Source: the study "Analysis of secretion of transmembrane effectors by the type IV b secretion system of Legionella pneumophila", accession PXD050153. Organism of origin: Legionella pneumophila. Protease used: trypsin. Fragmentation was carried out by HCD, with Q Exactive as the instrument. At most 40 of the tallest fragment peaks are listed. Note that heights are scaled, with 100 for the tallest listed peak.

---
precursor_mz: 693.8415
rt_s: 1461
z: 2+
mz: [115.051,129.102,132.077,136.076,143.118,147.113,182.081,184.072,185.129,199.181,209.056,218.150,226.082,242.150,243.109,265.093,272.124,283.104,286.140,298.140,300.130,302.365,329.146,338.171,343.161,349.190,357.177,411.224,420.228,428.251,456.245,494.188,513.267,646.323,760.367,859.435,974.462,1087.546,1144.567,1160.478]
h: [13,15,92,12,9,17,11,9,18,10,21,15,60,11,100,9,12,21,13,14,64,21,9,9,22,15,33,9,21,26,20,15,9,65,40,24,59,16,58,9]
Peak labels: 147.113 [y1], 218.150 [y2], 349.190 [y3], 420.228 [y4], 646.323 [y6], 760.367 [y7], 859.435 [y8], 974.462 [y9], 1087.546 [y10], 1144.567 [y11], 243.109 [b2], 300.130 [b3], 129.102 [y1-H2O], 226.082 [b2-NH3], 283.104 [b3-NH3], 286.140 [internal GID], 298.140 [internal PEA], 329.146 [internal DVN]
Proposed sequence: NQGIDVNPEAMAK (confidence 0.99)
Precursor mass error: +5.4 ppm; Cleavages seen: 10 of 12; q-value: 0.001; Measured neutral mass: 1385.668 Da; Residues the ladder does not order: N1-Q2, P8-E9